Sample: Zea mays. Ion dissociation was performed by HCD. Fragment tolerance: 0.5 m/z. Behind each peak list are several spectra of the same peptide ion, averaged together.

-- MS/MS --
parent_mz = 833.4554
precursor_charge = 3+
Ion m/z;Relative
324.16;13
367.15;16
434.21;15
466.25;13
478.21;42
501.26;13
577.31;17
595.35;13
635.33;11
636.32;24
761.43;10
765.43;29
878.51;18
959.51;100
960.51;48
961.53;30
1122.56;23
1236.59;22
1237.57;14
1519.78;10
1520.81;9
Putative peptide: EPIGVVGLITPWNYPLLMATWK [0.90]
Mods: none
Chemical formula: C121H184N26O29S
Matched intensity: 82%
Cleavages seen: 9 of 21
Marked peaks: 434.21 is y3+, 478.21 is b5-H2O+, 577.31 is b6-H2O+, 595.35 is b6+, 635.33 is b7-NH3+, 636.32 is y5+, 761.43 is b14-H2O++, 765.43 is b8+, 878.51 is b9+, 959.51 is y8+, 960.51 is y8+ isotope, 1122.56 is y9+, 1236.59 is y10+, 1237.57 is y10+ isotope, 1519.78 is y12+, 1520.81 is y12+ isotope